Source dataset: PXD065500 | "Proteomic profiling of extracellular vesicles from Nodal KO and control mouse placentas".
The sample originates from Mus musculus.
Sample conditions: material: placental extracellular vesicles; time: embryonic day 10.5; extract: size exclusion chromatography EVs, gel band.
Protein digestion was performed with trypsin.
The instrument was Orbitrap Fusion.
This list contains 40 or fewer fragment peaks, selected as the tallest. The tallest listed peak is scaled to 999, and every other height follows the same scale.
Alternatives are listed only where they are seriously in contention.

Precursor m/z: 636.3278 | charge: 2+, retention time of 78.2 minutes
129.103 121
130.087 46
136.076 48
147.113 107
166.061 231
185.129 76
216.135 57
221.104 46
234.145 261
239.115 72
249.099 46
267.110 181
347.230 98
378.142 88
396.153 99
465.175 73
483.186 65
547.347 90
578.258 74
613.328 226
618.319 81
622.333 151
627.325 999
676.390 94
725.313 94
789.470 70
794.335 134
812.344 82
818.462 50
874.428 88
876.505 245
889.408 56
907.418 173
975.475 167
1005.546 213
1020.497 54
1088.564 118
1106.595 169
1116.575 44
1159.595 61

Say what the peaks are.
147.113 = y1 +K; 347.230 = y3 +SI; 676.390 = y6 +LSE; 789.470 = y7 +L; 239.115 = b2 +TH; 483.186 = b4 +ED; 129.103 = y1-H2O; 130.087 = y1-NH3; 221.104 = b2-H2O; 465.175 = b4-H2O; 578.258 = b5-H2O; 907.418 = b8-H2O; 627.325 = prec-H2O++

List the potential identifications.
THEDLLSESIK
Posterior probability: 95%
Alternative assignments: THEDLLSEISK (5%)
These differ by one swap of neighbours.

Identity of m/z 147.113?
What appears at m/z 147.113 is y1, namely the last residue (K), charge 1+.

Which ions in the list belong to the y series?
y1, y3, y6 and y7.

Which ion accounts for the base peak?
Peak m/z 627.325 -> prec-H2O++: the whole peptide after loss of water.

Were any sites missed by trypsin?
Missed cleavages: none.